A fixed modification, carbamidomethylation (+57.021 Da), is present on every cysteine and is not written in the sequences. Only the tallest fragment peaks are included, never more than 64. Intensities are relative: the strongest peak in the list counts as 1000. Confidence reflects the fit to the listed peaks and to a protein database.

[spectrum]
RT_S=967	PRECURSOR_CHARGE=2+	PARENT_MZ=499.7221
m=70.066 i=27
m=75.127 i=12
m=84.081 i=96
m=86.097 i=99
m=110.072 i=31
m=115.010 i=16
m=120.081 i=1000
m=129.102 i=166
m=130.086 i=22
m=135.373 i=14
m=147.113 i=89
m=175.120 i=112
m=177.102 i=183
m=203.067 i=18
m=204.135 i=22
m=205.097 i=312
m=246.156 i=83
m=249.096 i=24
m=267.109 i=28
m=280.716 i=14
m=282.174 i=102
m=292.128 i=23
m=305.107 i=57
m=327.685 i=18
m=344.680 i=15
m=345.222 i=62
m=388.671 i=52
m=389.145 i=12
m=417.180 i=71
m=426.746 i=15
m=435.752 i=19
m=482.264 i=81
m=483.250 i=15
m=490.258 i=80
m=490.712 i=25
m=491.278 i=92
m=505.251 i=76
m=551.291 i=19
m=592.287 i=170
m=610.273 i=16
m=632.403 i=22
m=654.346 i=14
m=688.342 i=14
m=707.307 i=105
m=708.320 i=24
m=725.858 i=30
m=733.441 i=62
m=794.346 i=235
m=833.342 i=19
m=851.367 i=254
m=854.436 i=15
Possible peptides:
1. FGSDSCVAR (firm)
Modifications: only the fixed ones | Calculated monoisotopic mass: 997.4287 Da | Precursor error: +0.9 ppm | Backbone bonds with an ion: 8 of 8 | Neutral mass: 997.430 Da | Peptide ends: one end was not made by the enzyme | Order not fixed by the main ion series: none
Matched peaks: immonium F (120.08) | y1 (175.12) | a2 (177.10) | int SD (203.07) | b2 (205.10) | y2 (246.16) | b3 (292.13) | y3 (345.22) | y7-H2O^2 (388.67) | b4-H2O (389.15) | y8-H2O^2 (417.18) | precursor-H2O^2 (490.71) | y4 (505.25) | y5 (592.29) | y6 (707.31) | y7 (794.35) | y8 (851.37)

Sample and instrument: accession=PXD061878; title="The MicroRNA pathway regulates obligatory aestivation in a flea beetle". Species of origin: Psylliodes chrysocephalus. Recorded for this sample: material: whole body, adult females (pool of 4). The enzyme used for digestion was trypsin. Spectra were recorded on Q Exactive using HCD fragmentation.